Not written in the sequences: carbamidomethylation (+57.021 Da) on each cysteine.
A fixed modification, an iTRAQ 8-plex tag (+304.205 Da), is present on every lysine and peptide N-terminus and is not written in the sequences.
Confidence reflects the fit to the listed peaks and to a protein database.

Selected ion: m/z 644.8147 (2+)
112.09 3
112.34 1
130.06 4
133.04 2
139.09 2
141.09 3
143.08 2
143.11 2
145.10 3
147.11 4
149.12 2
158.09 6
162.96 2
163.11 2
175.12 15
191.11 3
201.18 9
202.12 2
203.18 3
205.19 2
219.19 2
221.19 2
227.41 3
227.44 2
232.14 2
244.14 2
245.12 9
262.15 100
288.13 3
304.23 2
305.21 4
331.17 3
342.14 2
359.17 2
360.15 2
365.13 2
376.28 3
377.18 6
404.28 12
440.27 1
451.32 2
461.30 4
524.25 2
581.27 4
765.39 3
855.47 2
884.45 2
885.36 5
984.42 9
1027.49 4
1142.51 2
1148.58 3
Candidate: VGSCGFN(+0.98)SR, 99%
Formula: C46[13C]7H85N16[15N]O18S; Calculated mass: 1287.6184 Da; Neutral mass: 1287.615 Da; Order not fixed by the main ion series: S3-C4
Assignments: 175.12 y1; 262.15 y2; 377.18 y3; 524.25 y4; 581.27 y5; 885.36 y8; 404.28 b1; 461.30 b2; 765.39 b5; 1027.49 b7; 158.09 y1-NH3; 244.14 y2-H2O; 245.12 y2-NH3; 359.17 y3-H2O; 360.15 y3-NH3; 376.28 a1; 365.13 internal-CGF; 112.09 R-NH3 immonium; 133.04 C(cam) immonium

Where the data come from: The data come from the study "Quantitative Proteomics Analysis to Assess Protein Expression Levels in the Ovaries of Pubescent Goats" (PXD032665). Sample organism: Capra hircus. Digest: trypsin. Instrument of acquisition: Q Exactive HF.